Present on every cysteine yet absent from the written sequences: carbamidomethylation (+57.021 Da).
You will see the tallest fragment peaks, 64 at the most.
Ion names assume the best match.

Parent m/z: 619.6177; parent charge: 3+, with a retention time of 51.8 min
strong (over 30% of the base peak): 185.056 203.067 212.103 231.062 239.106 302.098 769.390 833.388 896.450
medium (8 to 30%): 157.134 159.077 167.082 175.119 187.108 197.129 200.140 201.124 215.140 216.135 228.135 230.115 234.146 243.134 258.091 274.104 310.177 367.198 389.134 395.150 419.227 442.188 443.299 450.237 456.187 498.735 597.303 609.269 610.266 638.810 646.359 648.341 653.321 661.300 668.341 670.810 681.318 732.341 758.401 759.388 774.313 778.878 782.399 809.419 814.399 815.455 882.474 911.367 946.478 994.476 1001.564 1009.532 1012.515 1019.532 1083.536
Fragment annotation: {"y2": 310.18, "y3": 367.20, "y5": 661.30, "y6": 732.34, "y7": 833.39, "y8": 946.48, "y9": 1083.54, "y11^2": 670.81, "b2": 231.06, "b3": 302.10, "b4": 389.13, "b7": 774.31, "b8": 911.37, "b8^2": 456.19, "y4-CH4SO": 450.24, "y5-CH4SO": 597.30, "y6-CH4SO": 668.34, "y7-CH4SO": 769.39, "y8-CH4SO": 882.47, "y9-CH4SO": 1019.53, "y11-CH4SO^2": 638.81, "a2": 203.07, "a3": 274.10, "internal-PCH": 395.15}
Possible peptides:
- DDASKPCHLTAFM[Oxidation]GYK	secure
Calculated monoisotopic mass: 1855.8233 Da
Explained intensity: 44%
Cleavages seen: 11 of 15
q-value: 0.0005
Neutral mass: 1855.831 Da
Stretches of unproven order: P6-C7, F12-M13, Y15-K16

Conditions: Protein cleavage by trypsin. Instrument used: Q Exactive.